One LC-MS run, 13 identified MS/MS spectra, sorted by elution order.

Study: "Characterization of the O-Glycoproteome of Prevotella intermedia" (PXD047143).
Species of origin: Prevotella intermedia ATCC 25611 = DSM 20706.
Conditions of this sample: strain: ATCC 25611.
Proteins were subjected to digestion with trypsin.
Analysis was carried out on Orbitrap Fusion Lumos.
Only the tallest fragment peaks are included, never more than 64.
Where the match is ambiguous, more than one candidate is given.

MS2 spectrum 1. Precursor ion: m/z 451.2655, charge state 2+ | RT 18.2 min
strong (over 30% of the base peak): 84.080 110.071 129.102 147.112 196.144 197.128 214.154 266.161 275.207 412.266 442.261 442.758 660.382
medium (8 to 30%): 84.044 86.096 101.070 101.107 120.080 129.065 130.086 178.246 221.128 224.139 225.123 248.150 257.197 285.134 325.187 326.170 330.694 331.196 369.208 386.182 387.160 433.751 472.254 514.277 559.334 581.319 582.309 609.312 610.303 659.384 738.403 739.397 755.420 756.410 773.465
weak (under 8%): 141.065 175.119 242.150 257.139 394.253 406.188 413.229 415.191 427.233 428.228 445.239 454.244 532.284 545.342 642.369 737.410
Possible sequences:
  QLTFHKK | 0.99
Annotated peaks: 84.044 (immonium Q-NH3); 84.080 (immonium K-NH3); 86.096 (immonium L/I); 101.070 (a1); 101.107 (immonium K); 110.071 (immonium H); 120.080 (immonium F); 129.102 (y1-H2O); 130.086 (y1-NH3); 147.112 (y1); 214.154 (a2); 224.139 (b2-H2O); 225.123 (b2-NH3); 242.150 (b2); 257.139 (int(FH-CO)); 257.197 (y2-H2O); 266.161 (int(HK)); 275.207 (y2); 285.134 (int(FH)); 325.187 (b3-H2O); 326.170 (b3-NH3); 330.694 (y5++); 369.208 (b6-H2O++); 386.182 (int(TFH)); 394.253 (y3-H2O); 412.266 (y3); 413.229 (int(FHK)); 442.261 (prec-H2O++); 472.254 (b4-H2O); 514.277 (int(TFHK)); 559.334 (y4); 609.312 (b5-H2O); 610.303 (b5-NH3); 642.369 (y5-H2O); 660.382 (y5); 737.410 (b6-H2O); 755.420 (b6); 773.465 (y6)

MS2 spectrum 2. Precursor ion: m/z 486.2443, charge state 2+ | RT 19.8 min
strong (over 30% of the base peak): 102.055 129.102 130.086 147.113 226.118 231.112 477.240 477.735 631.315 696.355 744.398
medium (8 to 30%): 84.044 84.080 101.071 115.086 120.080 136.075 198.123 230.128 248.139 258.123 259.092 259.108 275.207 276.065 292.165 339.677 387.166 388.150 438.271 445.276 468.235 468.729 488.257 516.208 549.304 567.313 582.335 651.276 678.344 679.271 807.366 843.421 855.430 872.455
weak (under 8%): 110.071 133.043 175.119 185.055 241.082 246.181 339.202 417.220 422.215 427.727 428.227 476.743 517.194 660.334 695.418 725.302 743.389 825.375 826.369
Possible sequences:
  QFEEYKK | 0.99
Annotated peaks: 84.044 (immonium E-H2O); 84.080 (immonium K-NH3); 101.071 (a1); 102.055 (immonium E); 120.080 (immonium F); 129.102 (y1-H2O); 130.086 (y1-NH3); 136.075 (immonium Y); 147.113 (y1); 241.082 (int(EE-H2O)); 248.139 (a2); 258.123 (b2-H2O); 259.092 (int(EE)); 259.108 (b2-NH3); 275.207 (y2); 292.165 (int(YK)); 339.677 (y5-H2O++); 387.166 (b3-H2O); 388.150 (b3-NH3); 422.215 (y6++); 438.271 (y3); 477.240 (prec-H2O++); 477.735 (prec-NH3++); 516.208 (b4-H2O); 517.194 (b4-NH3); 549.304 (y4-H2O); 567.313 (y4); 678.344 (y5-H2O); 679.271 (b5-H2O); 696.355 (y5); 807.366 (b6-H2O); 825.375 (b6); 843.421 (y6)
Probable second peptide in the scan: C(+57.02)DLHAQVK (2+, m/z 485.74): 246.181 (y2); 276.065 (b2); 445.276 (y4); 582.335 (y5); 695.418 (y6); 725.302 (b6)

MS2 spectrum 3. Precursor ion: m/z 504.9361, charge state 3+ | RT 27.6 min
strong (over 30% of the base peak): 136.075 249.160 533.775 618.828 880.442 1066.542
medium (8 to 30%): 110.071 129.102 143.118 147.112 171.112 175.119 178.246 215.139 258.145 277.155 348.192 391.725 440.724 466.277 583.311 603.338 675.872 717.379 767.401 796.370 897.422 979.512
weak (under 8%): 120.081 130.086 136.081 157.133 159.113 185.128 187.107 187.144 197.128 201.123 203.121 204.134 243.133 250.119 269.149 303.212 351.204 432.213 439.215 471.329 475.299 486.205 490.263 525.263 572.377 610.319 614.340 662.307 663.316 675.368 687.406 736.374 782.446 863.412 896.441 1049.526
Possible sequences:
  YLAVSVYNHYKR | 0.99
Annotated peaks: 110.071 (immonium H); 136.075 (immonium Y); 143.118 (int(AV-CO)); 157.133 (int(LA-CO)); 159.113 (int(VS-CO)); 171.112 (int(AV)); 175.119 (y1); 185.128 (int(LA)); 187.107 (int(VS)); 249.160 (a2); 258.145 (int(AVS)); 277.155 (b2); 303.212 (y2); 348.192 (b3); 432.213 (y6-NH3++); 440.724 (y6++); 466.277 (y3); 490.263 (y7++); 525.263 (y8-NH3++); 533.775 (y8++); 583.311 (y9++); 603.338 (y4); 610.319 (y10-NH3++); 618.828 (y10++); 675.368 (y11++); 675.872 (y11++ 13C); 717.379 (y5); 863.412 (y6-NH3); 880.442 (y6); 979.512 (y7); 1049.526 (y8-NH3); 1066.542 (y8)

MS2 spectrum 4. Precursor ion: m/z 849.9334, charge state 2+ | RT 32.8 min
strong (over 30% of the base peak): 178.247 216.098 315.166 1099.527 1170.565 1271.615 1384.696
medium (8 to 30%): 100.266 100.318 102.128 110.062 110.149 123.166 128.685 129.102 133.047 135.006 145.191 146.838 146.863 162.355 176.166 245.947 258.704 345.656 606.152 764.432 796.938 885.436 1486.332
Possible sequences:
  TNVLTASQGEAIMAHR | 0.90
Annotated peaks: 216.098 (b2); 315.166 (b3); 1099.527 (y10); 1170.565 (y11); 1271.615 (y12); 1384.696 (y13)

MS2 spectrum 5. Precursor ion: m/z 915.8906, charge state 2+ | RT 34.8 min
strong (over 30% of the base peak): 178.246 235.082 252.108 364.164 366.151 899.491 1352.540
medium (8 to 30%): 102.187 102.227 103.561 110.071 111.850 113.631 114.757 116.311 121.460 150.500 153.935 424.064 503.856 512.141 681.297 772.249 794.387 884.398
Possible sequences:
  NHNLDYSEIM(+15.99)SFC(+57.02)GK | 0.90
Annotated peaks: 110.071 (immonium H); 235.082 (b2-NH3); 252.108 (b2); 364.164 (y3); 366.151 (b3); 794.387 (y7-CH4SO); 1352.540 (y11)

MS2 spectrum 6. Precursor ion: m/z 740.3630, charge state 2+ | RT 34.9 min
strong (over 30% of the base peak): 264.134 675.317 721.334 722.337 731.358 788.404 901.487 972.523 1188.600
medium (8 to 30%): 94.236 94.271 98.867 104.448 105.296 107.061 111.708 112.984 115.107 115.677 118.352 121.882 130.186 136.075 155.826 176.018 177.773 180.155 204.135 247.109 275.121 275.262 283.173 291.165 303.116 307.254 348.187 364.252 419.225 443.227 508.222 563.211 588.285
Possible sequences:
  QYSEALISHFER | 0.99
Annotated peaks: 136.075 (immonium Y); 264.134 (a2); 588.285 (y4); 675.317 (y5); 731.358 (prec-H2O++); 788.404 (y6); 901.487 (y7); 972.523 (y8); 1188.600 (y10)

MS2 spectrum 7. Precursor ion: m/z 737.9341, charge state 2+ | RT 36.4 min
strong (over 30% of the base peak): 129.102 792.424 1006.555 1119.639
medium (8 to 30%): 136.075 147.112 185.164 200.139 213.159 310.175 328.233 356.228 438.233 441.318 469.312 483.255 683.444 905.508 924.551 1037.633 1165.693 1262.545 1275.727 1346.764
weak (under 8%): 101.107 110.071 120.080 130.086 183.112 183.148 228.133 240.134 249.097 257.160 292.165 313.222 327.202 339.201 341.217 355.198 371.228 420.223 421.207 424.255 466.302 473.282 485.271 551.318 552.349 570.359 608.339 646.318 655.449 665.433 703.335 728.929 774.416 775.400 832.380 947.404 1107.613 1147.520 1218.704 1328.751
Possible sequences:
  KAGVITLPSGLQYK | 0.99
Annotated peaks: 101.107 (a1); 129.102 (y1-H2O); 130.086 (y1-NH3); 136.075 (immonium Y); 147.112 (y1); 183.112 (b2-NH3); 185.164 (int(VI-CO)); 200.139 (b2); 213.159 (int(VI)); 228.133 (int(AGV)); 240.134 (b3-NH3); 257.160 (b3); 292.165 (y2-H2O); 310.175 (y2); 328.233 (a4); 339.201 (b4-NH3); 341.217 (int(AGVI)); 355.198 (int(LPSG)); 356.228 (b4); 371.228 (int(GVIT)); 420.223 (y3-H2O); 421.207 (y3-NH3); 438.233 (y3); 441.318 (a5); 469.312 (b5); 483.255 (int(PSGLQ)); 551.318 (y4); 552.349 (b6-H2O); 570.359 (b6); 608.339 (y5); 646.318 (int(PSGLQY)); 655.449 (a7); 665.433 (b7-H2O); 683.444 (b7); 728.929 (prec-H2O++); 774.416 (y7-H2O); 775.400 (y7-NH3); 792.424 (y7); 905.508 (y8); 924.551 (b10); 1006.555 (y9); 1037.633 (b11); 1119.639 (y10); 1165.693 (b12); 1218.704 (y11); 1275.727 (y12); 1328.751 (b13); 1346.764 (y13)

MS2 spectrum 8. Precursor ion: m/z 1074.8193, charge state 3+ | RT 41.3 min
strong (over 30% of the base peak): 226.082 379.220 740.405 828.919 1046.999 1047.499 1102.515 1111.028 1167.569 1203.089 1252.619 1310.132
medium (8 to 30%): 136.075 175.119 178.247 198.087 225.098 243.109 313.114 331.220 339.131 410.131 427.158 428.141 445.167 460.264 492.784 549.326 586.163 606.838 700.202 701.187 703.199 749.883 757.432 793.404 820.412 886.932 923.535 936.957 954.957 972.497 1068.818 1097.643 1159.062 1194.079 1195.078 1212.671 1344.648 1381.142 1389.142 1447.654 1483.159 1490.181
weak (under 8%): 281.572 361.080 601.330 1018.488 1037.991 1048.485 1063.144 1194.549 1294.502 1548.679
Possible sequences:
  QNSDC(+57.02)DVAIQGYTDASGNNDINIPLSERR | 0.90
Annotated peaks: 136.075 (immonium Y); 175.119 (y1); 225.098 (b2-H2O); 226.082 (b2-NH3); 243.109 (b2); 313.114 (b3-NH3); 331.220 (y2); 379.220 (y6++); 427.158 (b4-H2O); 428.141 (b4-NH3); 445.167 (b4); 460.264 (y3); 492.784 (y8++); 549.326 (y9++); 606.838 (y10++); 703.199 (b6-NH3); 740.405 (y6-NH3); 757.432 (y6); 1037.991 (y19-NH3++); 1068.818 (prec-H2O+++); 1097.643 (y9); 1194.079 (y22-NH3++); 1212.671 (y10); 1381.142 (y25-NH3++)

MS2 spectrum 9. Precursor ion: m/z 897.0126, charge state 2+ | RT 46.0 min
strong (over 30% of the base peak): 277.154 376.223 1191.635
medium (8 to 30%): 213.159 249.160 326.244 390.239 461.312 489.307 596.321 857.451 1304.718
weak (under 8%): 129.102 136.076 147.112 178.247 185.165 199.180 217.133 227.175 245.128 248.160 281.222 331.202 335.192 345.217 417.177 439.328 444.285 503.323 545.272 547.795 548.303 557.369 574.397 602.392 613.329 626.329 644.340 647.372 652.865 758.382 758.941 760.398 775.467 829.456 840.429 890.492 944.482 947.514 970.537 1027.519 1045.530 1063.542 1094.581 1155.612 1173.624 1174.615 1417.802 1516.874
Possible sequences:
  YIVLIPFGDKVNVSTK | 0.99
Annotated peaks: 129.102 (y1-H2O); 136.076 (immonium Y); 147.112 (y1); 185.165 (int(IV-CO)); 199.180 (int(LI-CO)); 213.159 (int(IV)); 217.133 (int(PF-CO)); 227.175 (int(LI)); 245.128 (int(PF)); 248.160 (y2); 249.160 (a2); 277.154 (b2); 326.244 (int(IVL)); 335.192 (y3); 376.223 (b3); 417.177 (int(PFGD)); 439.328 (int(IVLI)); 461.312 (a4); 489.307 (b4); 545.272 (int(PFGDK)); 547.795 (y10++); 548.303 (y5); 574.397 (a5); 596.321 (y11++); 602.392 (b5); 644.340 (int(PFGDKV)); 647.372 (y6); 652.865 (y12++); 758.941 (y14++); 775.467 (y7); 890.492 (y8); 947.514 (y9); 1094.581 (y10); 1173.624 (y11-H2O); 1174.615 (y11-NH3); 1191.635 (y11); 1304.718 (y12); 1417.802 (y13); 1516.874 (y14)

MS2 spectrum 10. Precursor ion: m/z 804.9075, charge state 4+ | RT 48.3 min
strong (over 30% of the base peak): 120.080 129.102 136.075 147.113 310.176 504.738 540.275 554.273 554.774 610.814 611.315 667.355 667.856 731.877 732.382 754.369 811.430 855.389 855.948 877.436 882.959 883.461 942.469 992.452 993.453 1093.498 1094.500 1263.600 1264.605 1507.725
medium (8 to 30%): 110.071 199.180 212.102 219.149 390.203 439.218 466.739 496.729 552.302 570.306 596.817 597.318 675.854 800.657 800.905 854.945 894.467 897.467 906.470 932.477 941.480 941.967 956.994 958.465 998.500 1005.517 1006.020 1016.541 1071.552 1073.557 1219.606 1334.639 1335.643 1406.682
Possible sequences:
  KGVAQIKPDSDPNIVSDFYAIM(+15.99)GDILHEK | 0.90
Annotated peaks: 110.071 (immonium H); 120.080 (immonium F); 129.102 (y1-H2O); 136.075 (immonium Y); 147.113 (y1); 570.306 (b11++); 675.854 (b13++); 800.657 (prec-NH3++++); 800.905 (prec-NH3++++ 13C); 811.430 (y7); 882.959 (b17++); 883.461 (b17++ 13C); 894.467 (y8-CH4SO); 958.465 (y8); 1071.552 (y9)

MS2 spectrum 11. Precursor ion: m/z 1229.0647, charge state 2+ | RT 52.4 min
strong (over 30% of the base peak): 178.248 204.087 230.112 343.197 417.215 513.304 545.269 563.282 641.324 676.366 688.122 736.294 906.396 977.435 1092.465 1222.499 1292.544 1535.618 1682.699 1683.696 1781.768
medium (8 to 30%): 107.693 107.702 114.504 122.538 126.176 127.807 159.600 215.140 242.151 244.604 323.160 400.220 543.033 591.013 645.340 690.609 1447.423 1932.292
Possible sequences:
  YGITQLVFNEAEDAGLC(+57.02)DEANK | 0.90
Annotated peaks: 215.140 (int(IT)); 230.112 (int(TQ)); 242.151 (int(QL)); 343.197 (int(ITQ)); 400.220 (int(GITQ)); 417.215 (b4-H2O); 545.269 (b5-H2O); 563.282 (b5); 676.366 (b6); 736.294 (y6); 906.396 (y8); 977.435 (y9); 1092.465 (y10); 1292.544 (y12); 1535.618 (y14); 1682.699 (y15); 1683.696 (y15 13C); 1781.768 (y16)

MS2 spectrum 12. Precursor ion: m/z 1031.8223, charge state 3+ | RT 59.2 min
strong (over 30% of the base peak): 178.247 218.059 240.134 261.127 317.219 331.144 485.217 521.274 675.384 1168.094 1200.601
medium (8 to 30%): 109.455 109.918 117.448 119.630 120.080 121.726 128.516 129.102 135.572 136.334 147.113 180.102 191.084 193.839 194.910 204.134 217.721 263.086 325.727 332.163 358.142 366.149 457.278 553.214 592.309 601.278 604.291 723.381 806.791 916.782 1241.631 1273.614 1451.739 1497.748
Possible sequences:
  GC(+57.02)LM(+15.99)AFDGVLGVDLDHLQYAYFAGM(+15.99)LGK | 0.90
Annotated peaks: 120.080 (immonium F); 129.102 (y1-H2O); 147.113 (y1); 204.134 (y2); 218.059 (b2); 317.219 (y3); 331.144 (b3); 332.163 (int(LM(+15.99)A)); 366.149 (int(M(+15.99)AF)); 457.278 (y5-CH4SO); 485.217 (b5-CH4SO); 521.274 (y5); 592.309 (y6); 675.384 (y7-CH4SO); 1200.601 (y11-CH4SO)

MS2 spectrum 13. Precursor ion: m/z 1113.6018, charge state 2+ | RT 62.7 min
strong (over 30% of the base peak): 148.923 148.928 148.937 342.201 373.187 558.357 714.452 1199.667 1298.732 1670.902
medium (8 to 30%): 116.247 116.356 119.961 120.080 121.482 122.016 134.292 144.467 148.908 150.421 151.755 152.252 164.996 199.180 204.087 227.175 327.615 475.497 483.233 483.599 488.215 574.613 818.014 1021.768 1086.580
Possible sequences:
  ILDVDPFQVLDQEGVGQLIK | 0.90
Annotated peaks: 120.080 (immonium F); 199.180 (a2); 227.175 (b2); 342.201 (b3); 373.187 (int(PFQ)); 488.215 (int(DPFQ)); 558.357 (y5); 714.452 (y7); 1086.580 (y10); 1199.667 (y11); 1298.732 (y12); 1670.902 (y15)